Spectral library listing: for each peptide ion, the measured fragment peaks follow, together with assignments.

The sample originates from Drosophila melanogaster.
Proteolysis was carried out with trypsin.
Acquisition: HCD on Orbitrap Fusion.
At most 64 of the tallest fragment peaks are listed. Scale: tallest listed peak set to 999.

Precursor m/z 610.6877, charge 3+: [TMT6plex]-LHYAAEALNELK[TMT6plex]
<peaks>
136.076[423] Imm-Y
157.133[33]
175.119[52]
201.087[121] internal AE
216.098[43] internal NE-CO
226.082[56] internal NE-H2O
226.662[65]
228.134[46] internal LN
230.170[451] cleaved tag
235.107[38] internal YA
240.660[120] b2^2
244.092[82] internal NE
248.180[106]
272.124[160] internal AAE
288.203[103]
301.243[37]
308.194[85]
315.259[59] a1
322.191[581] b3^2
329.238[68]
343.254[188] b1
343.712[97]
355.069[58]
357.176[39] internal LNE
357.710[965] b4^2
376.275[991] y1
393.228[749] b5^2
442.322[68]
443.752[226]
452.318[85] a2
457.750[914] b6^2
470.265[37]
480.312[999] b2
484.263[38] b7-H2O^2
489.359[769] y2
493.268[542] b7^2
539.339[48]
558.308[99]
582.417[33]
594.591[35]
600.391[141] y3-H2O
615.381[74] a3
618.402[379] y3
628.386[42]
643.376[324] b3
653.381[88]
686.417[38] a4
705.376[112]
714.412[429] b4
732.444[703] y4
743.413[117]
785.450[245] b5
818.460[40]
828.501[72] y5-NH3
837.452[46]
837.953[63]
838.955[75]
845.529[164] y5
886.497[52] a6
899.539[55] y6-NH3
914.493[325] b6
916.566[79] y6
985.529[253] b7
1099.618[35] y8-NH3
</peaks>
Match confidence: very high, 99%

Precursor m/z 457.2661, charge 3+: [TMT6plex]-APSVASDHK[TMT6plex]
<peaks>
156.078[27]
167.083[19] internal PS-H2O
185.093[30] internal PS
188.161[17]
211.659[17]
220.149[107]
225.100[35] internal DH-CO
229.154[25]
230.171[649] cleaved tag
234.169[56]
236.068[26]
242.659[81]
248.167[67]
248.182[23]
253.095[55] internal DH
256.095[18]
257.172[869] y2^2
262.164[17]
266.151[60] internal PSV-H2O
273.214[184] a1
284.162[21] internal PSV
297.168[90]
301.209[576] b1
305.681[71] y3-H2O^2
313.246[43]
314.686[116] y3^2
322.116[23] internal SDH-H2O
331.256[27]
340.127[26] internal SDH
340.192[22]
349.197[75] y4-H2O^2
355.200[18] internal PSVA
358.203[101] y4^2
359.251[27] y1-NH3
376.278[999] y1
384.716[34] y5-H2O^2
386.262[31]
393.721[61] y5^2
398.263[42] b2
451.266[54] parent-H2O^3
467.285[239] b3-H2O
485.295[804] b3
495.328[22] y2-H2O
497.765[19] b8^2
506.770[18]
513.338[547] y2
535.300[35] y8^2
538.360[24]
554.355[30]
556.370[283] a4
557.261[21] internal PSVASD
566.355[58] b4-H2O
584.365[446] b4
627.409[23] a5
628.367[79] y3
655.404[153] b5
697.390[39] y4-H2O
715.400[131] y4
742.437[35] b6
768.428[25] y5-H2O
785.480[17]
786.439[78] y5
839.456[17] b7-H2O
857.466[171] b7
</peaks>
Match confidence: very high, 99%

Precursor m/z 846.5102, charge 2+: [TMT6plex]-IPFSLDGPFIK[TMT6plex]
<peaks>
120.081[22] Imm-F
173.150[26]
175.156[23]
176.160[46]
186.153[19]
188.160[35]
217.133[90] internal PF-CO
229.167[33]
229.186[20]
230.170[999] cleaved tag
245.128[76] internal PF
248.181[14]
302.150[29] internal GPF
314.150[29] internal PFS-H2O
314.255[14]
315.259[517] a1
332.160[75] internal PFS
343.254[525] b1
376.275[345] y1
389.181[14]
427.234[20]
440.307[24] b2
489.360[126] y2
542.261[14]
555.309[16]
559.380[17] a3
560.271[78] internal PFSLD
587.375[36] b3
599.282[23]
617.293[18] internal PFSLDG
633.377[16]
635.386[14]
636.428[29] y3
646.412[16] a4
668.393[32]
674.407[50] b4
675.383[16] y10^2
733.481[158] y4
759.497[14] a5
781.478[16]
784.441[16]
787.492[19] b5
789.500[18]
790.502[598] y5
833.419[24]
843.403[16]
861.414[26]
902.519[118] b6
905.530[123] y6
946.503[20]
959.540[38] b7
974.498[17]
980.562[29]
1018.613[50] y7
1105.645[70] y8
1192.641[18]
1194.649[16]
1203.661[17] b9
1252.714[28] y9
1331.756[25] y10-H2O
1349.766[226] y10
1533.887[16]
1534.888[31]
1536.894[19]
</peaks>
Match confidence: very high, 99%